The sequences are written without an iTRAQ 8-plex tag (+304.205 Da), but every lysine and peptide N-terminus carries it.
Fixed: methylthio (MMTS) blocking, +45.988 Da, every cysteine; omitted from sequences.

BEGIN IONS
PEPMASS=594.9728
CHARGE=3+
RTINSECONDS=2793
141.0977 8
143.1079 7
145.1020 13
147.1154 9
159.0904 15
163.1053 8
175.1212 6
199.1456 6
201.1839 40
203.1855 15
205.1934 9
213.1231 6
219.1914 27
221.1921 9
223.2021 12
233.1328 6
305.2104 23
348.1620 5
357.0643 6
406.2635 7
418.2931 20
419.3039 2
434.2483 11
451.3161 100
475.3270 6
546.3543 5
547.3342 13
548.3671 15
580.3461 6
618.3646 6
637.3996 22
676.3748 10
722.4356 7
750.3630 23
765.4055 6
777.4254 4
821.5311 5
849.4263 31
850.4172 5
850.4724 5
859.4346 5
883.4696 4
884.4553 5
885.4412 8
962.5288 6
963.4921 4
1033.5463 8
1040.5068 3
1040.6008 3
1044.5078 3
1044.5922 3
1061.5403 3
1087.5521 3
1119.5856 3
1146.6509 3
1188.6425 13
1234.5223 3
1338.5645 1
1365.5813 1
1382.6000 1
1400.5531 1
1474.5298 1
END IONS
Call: LEAM[Oxidation]CFDGVK [99%]
Modifications: oxidation on M4; Chemical formula: C63[13C]14H127N17[15N]2O22S3; Calculated mass: 1781.8976 Da; Precursor error: -0.6 ppm; Matched intensity: 28%; Protein match: Eukaryotic translation initiation factor 1A, X-chromosomal (EIF1AX, P47813); Residues: 47-56; Order not shown by the fragments: C5-F6, D7-V9
Peak annotations:
451.3161 → y(1)
305.2104 → tag ion
418.2931 → b(1)
547.3342 → b(2)
722.4356 → y(4)
765.4055 → b(4)
618.3646 → b(3)

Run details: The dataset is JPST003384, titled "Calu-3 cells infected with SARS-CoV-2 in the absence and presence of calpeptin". Sample origin: Homo sapiens. Sample conditions: strain: Calu-3; material: cells. Enzyme: trypsin. Analysis was carried out on TripleTOF 5600.